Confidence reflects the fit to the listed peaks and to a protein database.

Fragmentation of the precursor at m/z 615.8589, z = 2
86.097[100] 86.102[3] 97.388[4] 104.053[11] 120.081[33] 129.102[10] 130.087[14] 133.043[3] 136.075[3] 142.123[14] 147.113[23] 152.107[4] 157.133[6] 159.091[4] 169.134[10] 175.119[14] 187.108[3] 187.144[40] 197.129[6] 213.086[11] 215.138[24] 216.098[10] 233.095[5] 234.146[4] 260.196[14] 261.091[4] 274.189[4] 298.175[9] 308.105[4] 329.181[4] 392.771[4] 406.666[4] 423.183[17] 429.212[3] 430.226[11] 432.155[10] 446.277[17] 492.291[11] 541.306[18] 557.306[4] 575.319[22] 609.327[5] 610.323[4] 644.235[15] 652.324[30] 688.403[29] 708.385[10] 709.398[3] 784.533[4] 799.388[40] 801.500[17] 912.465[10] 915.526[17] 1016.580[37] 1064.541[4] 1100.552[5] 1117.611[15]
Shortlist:
#1 LTTNLLEWIK (99%)
Mods: none | Chemical formula: C58H95N13O16 | Calculated mass: 1229.7020 Da | Mass error: +1.0 ppm | Explained intensity: 56% | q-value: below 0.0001 | Protein match: Karst (NEZAVI_LOCUS11437, A0A9P0MU59) | Residues: 186-195 | Taxon: Nezara viridula | Measured neutral mass: 1229.703 Da | Order taken from the database: none
Peaks accounted for: y1 +K at 147.113; y2 +I at 260.196; y3 +W at 446.277; y4 +E at 575.319; y5 +L at 688.403; y6 +L at 801.500; y7 +N at 915.526; y8 +T at 1016.580; y9 +T at 1117.611; b2 +LT at 215.138; b4 +TN at 430.226; y1-H2O at 129.102; y1-NH3 at 130.087; y4-H2O at 557.306; b2-H2O at 197.129; b3-H2O at 298.175; a2 at 187.144; internal TN at 216.098; internal TNL at 329.181; internal LEW at 429.212; imm(L/I) at 86.097; imm(W) at 159.091

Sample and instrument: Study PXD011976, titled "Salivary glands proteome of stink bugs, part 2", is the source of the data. Sample organism: Nezara viridula. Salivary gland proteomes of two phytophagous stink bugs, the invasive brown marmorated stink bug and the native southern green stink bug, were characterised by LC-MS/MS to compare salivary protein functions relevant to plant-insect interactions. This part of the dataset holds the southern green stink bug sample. The sample: material: salivary glands; sex and stage: mature female; extract: soluble protein extract, trypsin digest. For digestion, trypsin was used. Data acquired on Q Exactive Plus.